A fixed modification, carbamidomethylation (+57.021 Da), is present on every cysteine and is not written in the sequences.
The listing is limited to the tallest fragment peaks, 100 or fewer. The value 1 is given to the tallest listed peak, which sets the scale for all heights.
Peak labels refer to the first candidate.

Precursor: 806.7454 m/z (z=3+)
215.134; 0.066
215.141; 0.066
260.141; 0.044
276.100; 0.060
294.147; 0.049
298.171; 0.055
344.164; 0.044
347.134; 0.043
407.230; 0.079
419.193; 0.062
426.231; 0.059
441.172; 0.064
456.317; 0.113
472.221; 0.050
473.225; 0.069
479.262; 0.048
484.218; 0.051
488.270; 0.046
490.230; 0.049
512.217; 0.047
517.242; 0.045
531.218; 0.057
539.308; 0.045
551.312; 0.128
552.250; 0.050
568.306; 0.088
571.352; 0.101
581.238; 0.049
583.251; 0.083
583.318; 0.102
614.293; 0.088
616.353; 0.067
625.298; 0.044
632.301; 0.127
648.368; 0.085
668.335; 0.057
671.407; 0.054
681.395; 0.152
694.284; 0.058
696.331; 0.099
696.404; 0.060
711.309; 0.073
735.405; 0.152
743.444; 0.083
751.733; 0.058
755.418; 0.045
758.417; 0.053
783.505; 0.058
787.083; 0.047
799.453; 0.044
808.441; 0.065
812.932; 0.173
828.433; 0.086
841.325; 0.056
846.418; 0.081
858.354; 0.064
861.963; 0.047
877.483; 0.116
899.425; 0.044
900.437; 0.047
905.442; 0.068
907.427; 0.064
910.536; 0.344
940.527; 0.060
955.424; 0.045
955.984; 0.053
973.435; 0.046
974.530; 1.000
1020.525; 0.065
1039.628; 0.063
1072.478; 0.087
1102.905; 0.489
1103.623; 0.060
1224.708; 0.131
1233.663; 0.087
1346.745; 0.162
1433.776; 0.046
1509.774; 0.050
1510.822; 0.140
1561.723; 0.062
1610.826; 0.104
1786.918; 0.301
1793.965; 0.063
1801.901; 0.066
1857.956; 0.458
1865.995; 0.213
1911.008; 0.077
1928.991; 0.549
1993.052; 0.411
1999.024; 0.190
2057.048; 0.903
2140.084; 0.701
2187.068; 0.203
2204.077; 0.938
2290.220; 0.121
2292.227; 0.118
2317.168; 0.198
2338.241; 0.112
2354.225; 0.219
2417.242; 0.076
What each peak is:
294.147,y2 +M[+15.9949]K
407.230,y3 +I
648.368,y6 +GAL
735.405,y7 +S
877.483,y9 +AA
974.530,y10 +P
1233.663,y12 +MK
1346.745,y13 +I
755.418,y14²⁺ +Y
1786.918,y16 +YN
1857.956,y17 +A
1928.991,y18 +A
2057.048,y20 +GA
2204.077,y21 +M[+15.9949]
2317.168,y22 +L
215.141,b2 +TL
419.193,b4 +M[+15.9949]G
490.230,b5 +A
632.301,b7 +AA
1072.478,b10 +YNY
456.317,y4-CH4SO
671.407,y7-CH4SO
910.536,y10-CH4SO
479.262,y10-NH3²⁺
1793.965,y17-CH4SO
955.984,y18-H2O²⁺
1993.052,y20-CH4SO
1020.525,y20-NH3²⁺
2140.084,y21-CH4SO
2187.068,y21-NH3
344.164,b3-H2O
426.231,b5-CH4SO
472.221,b5-H2O
568.306,b7-CH4SO
614.293,b7-H2O
905.442,b18-H2O²⁺
260.141,MK internal
276.100,M[+15.9949]GA internal
347.134,M[+15.9949]GAA internal
441.172,YNY internal
What it could be:
- TLM[+15.9949]GAAAYNYIMKPAASGALIM[+15.9949]K (almost certain)
Precursor error: -0.5 ppm
Share of listed intensity explained: 61%
Protein: Vitellogenin (LOC100136426, A0A1S3P927)
Observed mass: 2417.214 Da
Order not shown by the fragments: Y8-N9, M12-K13, G18-L20, M22-K23

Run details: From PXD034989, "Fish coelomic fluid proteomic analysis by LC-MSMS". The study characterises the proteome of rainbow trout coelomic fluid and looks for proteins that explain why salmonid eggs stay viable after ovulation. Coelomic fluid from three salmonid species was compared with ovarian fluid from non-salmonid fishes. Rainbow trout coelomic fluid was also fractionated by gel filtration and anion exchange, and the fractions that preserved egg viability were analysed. Proteins were cut into peptides with trypsin. Instrument: timsTOF Pro.